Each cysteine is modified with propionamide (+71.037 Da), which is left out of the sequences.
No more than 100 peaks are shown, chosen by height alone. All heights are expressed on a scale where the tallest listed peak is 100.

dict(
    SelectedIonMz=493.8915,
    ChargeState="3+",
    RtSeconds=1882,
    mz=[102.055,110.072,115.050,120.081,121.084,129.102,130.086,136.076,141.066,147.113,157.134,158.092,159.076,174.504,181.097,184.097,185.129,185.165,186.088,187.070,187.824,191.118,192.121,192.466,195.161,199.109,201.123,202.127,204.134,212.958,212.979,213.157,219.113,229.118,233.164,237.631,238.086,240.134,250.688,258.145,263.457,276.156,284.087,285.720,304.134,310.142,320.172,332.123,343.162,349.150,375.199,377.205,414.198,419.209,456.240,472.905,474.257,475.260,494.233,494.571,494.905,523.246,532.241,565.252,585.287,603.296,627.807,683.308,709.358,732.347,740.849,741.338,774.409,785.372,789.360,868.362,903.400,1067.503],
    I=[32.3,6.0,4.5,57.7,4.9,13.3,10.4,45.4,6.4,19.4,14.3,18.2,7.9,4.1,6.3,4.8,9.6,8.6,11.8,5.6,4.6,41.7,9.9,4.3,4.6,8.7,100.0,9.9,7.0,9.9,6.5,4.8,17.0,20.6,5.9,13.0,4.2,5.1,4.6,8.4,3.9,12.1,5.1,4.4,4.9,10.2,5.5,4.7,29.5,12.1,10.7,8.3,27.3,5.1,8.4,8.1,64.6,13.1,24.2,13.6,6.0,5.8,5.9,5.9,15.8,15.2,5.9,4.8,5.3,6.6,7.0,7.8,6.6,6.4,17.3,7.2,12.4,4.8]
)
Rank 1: DINAYNGEEPTEK
P(correct): 0.99
Next best: none
Mods: none
Formula: C62H94N16O26
Mass error: +0.1 ppm
Intensity explained: 57%
Protein match: Peroxiredoxin-6 (PRDX6, O77834)
Residues: 85-97
Residues the ladder does not order: D1-I2
Marked peaks:
- 201.123: a2
- 474.257: y4
- 136.076: Imm-Y
- 102.055: Imm-E
- 343.162: b3
- 414.198: b4
- 229.118: b2
- 147.113: y1
- 158.092: int NA-CO
- 789.360: y7
- 585.287: y5-H2O
- 603.296: y5
- 129.102: y1-H2O
- 475.260: y4+i
- 237.631: y4²⁺
- 903.400: y8
- 276.156: y2
- 349.150: int NAY
- 186.088: int NA
- 130.086: y1-NH3
- 202.127: a2+i
- 199.109: int PT
- 258.145: y2-H2O
- 456.240: y4-H2O
- 377.205: y3
- 159.076: int GE-CO
- 732.347: y6
- 181.097: int PT-H2O
- 187.070: int GE

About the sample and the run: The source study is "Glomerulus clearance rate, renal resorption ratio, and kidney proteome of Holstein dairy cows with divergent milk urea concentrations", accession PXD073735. Organism of origin: Bos taurus. The proteins underwent trypsin digestion. Instrument: Q Exactive HF.